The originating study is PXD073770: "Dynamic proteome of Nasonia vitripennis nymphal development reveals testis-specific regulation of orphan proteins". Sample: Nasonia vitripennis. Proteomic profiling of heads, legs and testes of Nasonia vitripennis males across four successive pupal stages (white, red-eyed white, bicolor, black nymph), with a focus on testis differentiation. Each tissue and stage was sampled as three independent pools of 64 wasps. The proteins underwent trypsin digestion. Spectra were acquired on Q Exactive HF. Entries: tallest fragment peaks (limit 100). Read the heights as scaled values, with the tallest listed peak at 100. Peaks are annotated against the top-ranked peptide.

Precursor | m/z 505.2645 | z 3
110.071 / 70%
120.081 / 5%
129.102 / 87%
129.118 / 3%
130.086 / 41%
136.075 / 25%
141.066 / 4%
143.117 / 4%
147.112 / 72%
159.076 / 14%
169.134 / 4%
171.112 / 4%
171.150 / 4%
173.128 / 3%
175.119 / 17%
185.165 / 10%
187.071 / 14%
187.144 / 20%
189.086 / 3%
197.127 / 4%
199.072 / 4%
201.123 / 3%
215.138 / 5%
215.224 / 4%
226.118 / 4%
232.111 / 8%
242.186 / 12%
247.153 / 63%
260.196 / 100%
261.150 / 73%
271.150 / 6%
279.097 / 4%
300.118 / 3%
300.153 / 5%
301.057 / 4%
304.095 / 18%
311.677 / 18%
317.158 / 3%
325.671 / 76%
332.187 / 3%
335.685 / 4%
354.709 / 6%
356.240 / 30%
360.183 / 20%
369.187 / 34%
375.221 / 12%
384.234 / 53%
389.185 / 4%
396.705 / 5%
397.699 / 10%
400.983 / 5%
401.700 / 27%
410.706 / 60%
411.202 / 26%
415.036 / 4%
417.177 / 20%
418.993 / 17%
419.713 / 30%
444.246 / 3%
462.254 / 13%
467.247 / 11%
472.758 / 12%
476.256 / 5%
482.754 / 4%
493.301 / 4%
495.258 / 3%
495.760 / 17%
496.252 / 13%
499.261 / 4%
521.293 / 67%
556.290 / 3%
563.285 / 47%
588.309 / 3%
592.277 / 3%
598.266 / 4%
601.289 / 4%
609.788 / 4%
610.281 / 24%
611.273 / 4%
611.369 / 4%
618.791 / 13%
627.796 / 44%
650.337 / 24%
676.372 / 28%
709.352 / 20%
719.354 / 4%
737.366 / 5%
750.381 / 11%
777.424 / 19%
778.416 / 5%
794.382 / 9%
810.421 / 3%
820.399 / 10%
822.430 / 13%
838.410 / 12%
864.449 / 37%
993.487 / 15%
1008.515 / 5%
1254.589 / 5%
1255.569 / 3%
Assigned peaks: 147.112 [y1] | 260.196 [y2] | 375.221 [y3] | 563.285 [y5] | 676.372 [y6] | 777.424 [y7] | 864.449 [y8] | 993.487 [y9] | 271.150 [b2] | 384.234 [b3] | 521.293 [b4] | 261.150 [b4²⁺] | 650.337 [b5] | 325.671 [b5²⁺] | 737.366 [b6] | 369.187 [b6²⁺] | 838.410 [b7] | 419.713 [b7²⁺] | 476.256 [b8²⁺] | 1008.515 [b9] | 1254.589 [b11] | 627.796 [b11²⁺] | 129.102 [y1-H2O] | 130.086 [y1-NH3] | 242.186 [y2-H2O] | 317.158 [b5-NH3²⁺] | 719.354 [b6-H2O] | 360.183 [b6-H2O²⁺] | 820.399 [b7-H2O] | 410.706 [b7-H2O²⁺] | 411.202 [b7-NH3²⁺] | 467.247 [b8-H2O²⁺] | 495.760 [b9-H2O²⁺] | 496.252 [b9-NH3²⁺] | 618.791 [b11-H2O²⁺] | 356.240 [a3] | 493.301 [a4] | 810.421 [a7] | 499.261 [prec-H2O³⁺] | 143.117 [int LG-CO] | 171.112 [int LG] | 187.144 [int TL-CO] | 189.086 [int ST] | 197.127 [int TL-H2O] | 215.138 [int TL] | 304.095 [int GMD] | 417.177 [int LGMD] | 110.071 [imm(H)]
Peptide candidates: {"RNLHESTLGMDLK": "almost certain"}
Modifications: none | Formula: C63H108N20O21S | Cleavages seen: 11 of 12 | Protein: 60S ribosomal protein L29 (100115975, A0A7M7G7N2) | Position in protein: 26-38 | Species: Nasonia vitripennis | Neutral mass: 1512.772 Da